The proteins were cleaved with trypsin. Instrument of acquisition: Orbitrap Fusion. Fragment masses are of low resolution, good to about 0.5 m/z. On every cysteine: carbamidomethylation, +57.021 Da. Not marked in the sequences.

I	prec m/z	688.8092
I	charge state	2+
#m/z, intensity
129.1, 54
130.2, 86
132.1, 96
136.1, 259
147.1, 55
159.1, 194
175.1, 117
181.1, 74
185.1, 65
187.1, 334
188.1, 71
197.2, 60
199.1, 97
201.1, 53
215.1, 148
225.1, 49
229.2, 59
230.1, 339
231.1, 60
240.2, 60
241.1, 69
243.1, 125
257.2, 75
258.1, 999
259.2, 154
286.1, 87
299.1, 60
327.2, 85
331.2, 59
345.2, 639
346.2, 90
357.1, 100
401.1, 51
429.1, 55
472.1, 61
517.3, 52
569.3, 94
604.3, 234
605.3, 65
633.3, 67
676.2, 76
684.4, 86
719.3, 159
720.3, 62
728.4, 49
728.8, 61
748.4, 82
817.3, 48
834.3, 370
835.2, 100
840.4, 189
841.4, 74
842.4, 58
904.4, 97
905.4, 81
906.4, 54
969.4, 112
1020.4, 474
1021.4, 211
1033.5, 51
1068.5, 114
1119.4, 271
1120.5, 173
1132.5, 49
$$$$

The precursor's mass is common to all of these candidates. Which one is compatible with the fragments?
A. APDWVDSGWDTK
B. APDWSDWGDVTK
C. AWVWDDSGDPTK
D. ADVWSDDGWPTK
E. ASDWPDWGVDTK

C
Matched b and y ions by option: 4 for A, 2 for B, 10 for C, 6 for D and 2 for E.

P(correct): 0.99
Peak assignments: 147.1 [y1] | 345.2 [y3] | 517.3 [y5] | 604.3 [y6] | 719.3 [y7] | 834.3 [y8] | 1020.4 [y9] | 1119.4 [y10] | 258.1 [b2] | 357.1 [b3] | 129.1 [y1-H2O] | 327.2 [y3-H2O] | 817.3 [y8-NH3] | 240.2 [b2-H2O] | 230.1 [a2] | 159.1 [imm(W)] | 605.3 [y6 isotope] | 720.3 [y7 isotope] | 835.2 [y8 isotope] | 1021.4 [y9 isotope] | 1120.5 [y10 isotope]